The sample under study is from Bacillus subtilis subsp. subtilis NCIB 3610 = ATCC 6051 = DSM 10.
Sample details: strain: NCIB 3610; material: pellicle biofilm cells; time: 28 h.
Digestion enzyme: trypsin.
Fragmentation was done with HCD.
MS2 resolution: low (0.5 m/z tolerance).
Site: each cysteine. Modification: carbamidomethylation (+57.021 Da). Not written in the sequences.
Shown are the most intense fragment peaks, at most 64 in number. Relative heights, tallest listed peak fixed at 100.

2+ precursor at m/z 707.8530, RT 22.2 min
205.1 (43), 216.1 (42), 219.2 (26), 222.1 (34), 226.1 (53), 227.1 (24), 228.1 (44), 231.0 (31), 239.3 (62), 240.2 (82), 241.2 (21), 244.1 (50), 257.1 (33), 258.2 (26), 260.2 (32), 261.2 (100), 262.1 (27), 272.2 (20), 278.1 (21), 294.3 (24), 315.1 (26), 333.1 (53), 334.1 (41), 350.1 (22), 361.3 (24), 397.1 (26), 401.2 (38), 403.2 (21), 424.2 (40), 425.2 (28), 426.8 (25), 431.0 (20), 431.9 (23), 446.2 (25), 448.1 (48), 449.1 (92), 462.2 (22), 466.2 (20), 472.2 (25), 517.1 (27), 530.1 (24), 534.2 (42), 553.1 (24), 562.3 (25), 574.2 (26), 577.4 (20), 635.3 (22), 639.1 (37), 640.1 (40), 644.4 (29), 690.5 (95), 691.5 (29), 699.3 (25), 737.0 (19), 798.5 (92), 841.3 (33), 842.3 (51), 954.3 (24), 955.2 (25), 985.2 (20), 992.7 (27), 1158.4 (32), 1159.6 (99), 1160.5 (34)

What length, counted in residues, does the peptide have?
Length: 12 residues.

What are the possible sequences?
KQGFISDSQYNK
Confidence: 99%
Other possibilities: nothing close

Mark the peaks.
261.2 y2, 424.2 y3, 841.3 y7, 954.3 y8, 1158.4 y10, 257.1 b2, 574.2 b5, 534.2 y4-18

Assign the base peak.
m/z 261.2 is assigned as y2, that is, the last 2 residues (NK), charge 1+.

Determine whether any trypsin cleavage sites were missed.
The sequence shows 1: after K1.